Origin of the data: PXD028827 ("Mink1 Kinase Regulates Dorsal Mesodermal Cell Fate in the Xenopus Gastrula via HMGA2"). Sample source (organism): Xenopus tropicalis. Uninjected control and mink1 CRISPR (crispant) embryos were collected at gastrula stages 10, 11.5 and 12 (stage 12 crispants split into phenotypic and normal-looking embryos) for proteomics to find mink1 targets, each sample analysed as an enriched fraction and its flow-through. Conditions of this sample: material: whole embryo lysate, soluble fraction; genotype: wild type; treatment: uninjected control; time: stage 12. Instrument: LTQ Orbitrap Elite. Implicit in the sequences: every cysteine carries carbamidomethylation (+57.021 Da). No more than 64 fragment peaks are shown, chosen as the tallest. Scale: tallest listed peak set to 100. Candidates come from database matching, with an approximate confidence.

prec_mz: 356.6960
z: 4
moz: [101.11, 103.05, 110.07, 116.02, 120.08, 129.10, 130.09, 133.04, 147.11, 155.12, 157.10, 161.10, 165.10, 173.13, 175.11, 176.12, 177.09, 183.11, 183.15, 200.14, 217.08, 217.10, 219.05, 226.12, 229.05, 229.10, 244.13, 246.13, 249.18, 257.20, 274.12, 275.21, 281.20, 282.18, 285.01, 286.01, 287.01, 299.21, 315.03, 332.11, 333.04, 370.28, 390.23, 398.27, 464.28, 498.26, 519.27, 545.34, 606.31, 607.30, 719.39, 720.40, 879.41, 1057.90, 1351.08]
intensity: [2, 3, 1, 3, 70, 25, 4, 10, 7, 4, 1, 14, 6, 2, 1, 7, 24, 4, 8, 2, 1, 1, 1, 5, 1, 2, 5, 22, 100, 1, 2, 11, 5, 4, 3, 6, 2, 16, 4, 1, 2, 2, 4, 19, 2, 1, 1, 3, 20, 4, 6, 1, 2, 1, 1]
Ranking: {"KAVVFCLSEDKK": "99%"}
Theoretical neutral mass: 1422.7541 Da | Mass error: +0.6 ppm | Bond coverage: 10 of 11 | Source protein: Cofilin-1 (cfl1, Q6NX11) | Residues: 34-45 | Protein's organism: Xenopus tropicalis | Precursor neutral mass: 1422.755 Da | Order taken from the database: K1-A2
Fragment matches: 147.11 y1, 275.21 y2, 390.23 y3, 519.27 y4, 606.31 y5, 719.39 y6, 879.41 y7, 200.14 b2, 299.21 b3, 398.27 b4, 545.34 b5, 129.10 y1-H2O, 130.09 y1-NH3, 257.20 y2-H2O, 183.11 b2-NH3, 281.20 b3-H2O, 282.18 b3-NH3, 101.11 a1, 370.28 a4, 332.11 int. SED, 120.08 immonium F, 133.04 immonium C(cam), 607.30 y5 isotope, 720.40 y6 isotope